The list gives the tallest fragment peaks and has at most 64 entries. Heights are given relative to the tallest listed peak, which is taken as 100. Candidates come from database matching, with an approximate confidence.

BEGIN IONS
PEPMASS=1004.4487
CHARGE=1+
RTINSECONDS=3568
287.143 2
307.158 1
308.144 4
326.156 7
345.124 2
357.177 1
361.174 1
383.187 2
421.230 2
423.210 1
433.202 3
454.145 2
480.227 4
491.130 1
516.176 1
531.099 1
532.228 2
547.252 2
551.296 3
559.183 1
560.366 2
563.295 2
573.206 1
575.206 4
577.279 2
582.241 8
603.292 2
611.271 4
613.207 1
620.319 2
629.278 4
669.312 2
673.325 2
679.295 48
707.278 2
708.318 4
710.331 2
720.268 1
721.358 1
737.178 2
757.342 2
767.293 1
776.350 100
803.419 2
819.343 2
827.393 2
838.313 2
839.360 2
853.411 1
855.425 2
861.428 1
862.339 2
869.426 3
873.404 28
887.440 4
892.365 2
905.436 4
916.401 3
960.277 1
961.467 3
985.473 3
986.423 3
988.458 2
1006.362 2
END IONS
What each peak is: 326.156 -> b3 | 423.210 -> b4 | 480.227 -> int. PPPGM | 577.279 -> b6 | 582.241 -> y5 | 611.271 -> int. PPPGMM | 679.295 -> y6 | 708.318 -> b7 | 776.350 -> y7 | 839.360 -> b8 | 873.404 -> y8 | 986.423 -> parent-H2O
Candidate: MPPPPGMMF, very high, 99%
Mods: none
Formula: C46H69N9O10S3
Precursor mass error: +8.4 ppm
Explained intensity: 67%
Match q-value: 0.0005
Neutral mass: 1003.441 Da

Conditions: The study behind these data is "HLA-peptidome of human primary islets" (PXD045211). The specimen is from Homo sapiens. Sample details: material: pancreatic islets; clinical group: non-diabetic donor; treatment: none (untreated); extract: HLA class I-bound peptides (W6/32 immunoprecipitation). Protease treatment was omitted before the peptides were measured. Mass spectrometer: timsTOF SCP.